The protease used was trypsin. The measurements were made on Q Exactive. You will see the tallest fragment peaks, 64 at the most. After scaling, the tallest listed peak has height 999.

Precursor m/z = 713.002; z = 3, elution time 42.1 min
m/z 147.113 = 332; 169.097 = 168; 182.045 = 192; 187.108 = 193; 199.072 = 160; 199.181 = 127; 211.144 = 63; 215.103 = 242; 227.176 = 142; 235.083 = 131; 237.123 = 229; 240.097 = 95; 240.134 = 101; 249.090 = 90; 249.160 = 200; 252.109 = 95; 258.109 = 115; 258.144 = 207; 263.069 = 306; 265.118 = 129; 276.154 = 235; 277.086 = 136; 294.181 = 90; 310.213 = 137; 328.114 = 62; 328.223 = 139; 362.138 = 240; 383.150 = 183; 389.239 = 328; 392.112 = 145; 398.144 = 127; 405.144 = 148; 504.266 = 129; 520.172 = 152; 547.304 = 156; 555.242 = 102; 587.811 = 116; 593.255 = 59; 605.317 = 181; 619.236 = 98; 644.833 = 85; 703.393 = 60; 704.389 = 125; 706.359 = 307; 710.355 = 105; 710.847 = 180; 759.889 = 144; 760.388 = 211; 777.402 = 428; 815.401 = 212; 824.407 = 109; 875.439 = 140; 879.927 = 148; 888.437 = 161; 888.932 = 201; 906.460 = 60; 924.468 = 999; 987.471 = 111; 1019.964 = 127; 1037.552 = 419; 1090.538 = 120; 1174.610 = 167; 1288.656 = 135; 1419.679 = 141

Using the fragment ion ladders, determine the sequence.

Since the precursor at m/z 713.002 has charge 3+, its neutral mass is 2135.984 Da.

Reading from the C-terminal end, the y series starts at water plus a proton (19.018):
y1 147.113: +128.095 = K
y2 276.154: +129.041 = E
y3 389.239: +113.085 = L/I
y4 504.266: +115.027 = D
y5 605.317: +101.051 = T
y6 706.359: +101.042 = T
y7 777.402: +71.043 = A
y8 924.468: +147.066 = F
y9 1037.552: +113.084 = L/I
y10 1174.610: +137.058 = H
y11 1288.656: +114.046 = N
y12 1419.679: +131.023 = M
From the final y ion to the full peptide (MH+): 717.31 = a gap that this step does not resolve

b ladder (N-terminus first), start = proton (1.007):
b2 215.103: +214.096 = possibly D + V
b3 362.138: +147.035 = M(+15.99)
b5 619.236: +257.098 = possibly A + W, or E + Q

Across the two ladders, b 619.236 to the complement of y 1419.679: 99.08 = V

The steps fix [gap 214.096]M[Oxidation][gap 257.098]VMNHLFATTDLEK, where a mass stands for residues that they leave open. Mass does not tell L from I, so L stands for either.

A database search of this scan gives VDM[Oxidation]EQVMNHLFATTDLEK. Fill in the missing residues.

Gap 214.096 -> VD (214.095)
Gap 257.098 -> EQ (257.101)
Total: 2135.987 Da calculated, 2135.984 Da from the precursor.

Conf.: almost certain
Annotated peaks:
147.113,y1
187.108,a2
215.103,b2
240.097,int EQ-H2O
249.090,int M[Oxidation]E-CO
252.109,int NH
258.109,int EQ
258.144,y2-H2O
263.069,int DM[Oxidation]
276.154,y2
277.086,int M[Oxidation]E
362.138,b3
383.150,int MNH
389.239,y3
392.112,int DM[Oxidation]E
405.144,int M[Oxidation]EQ
504.266,y4
520.172,int DM[Oxidation]EQ
555.242,b5-CH4SO
587.811,y10++
605.317,y5
619.236,b5
644.833,y11++
706.359,y6
710.355,y12++
759.889,y13++
760.388,y13++ 13C
777.402,y7
815.401,y14-NH3++
879.927,y15-NH3++
888.437,y15++
888.932,y15++ 13C
906.460,y8-H2O
924.468,y8
1037.552,y9
1174.610,y10
1288.656,y11
1419.679,y12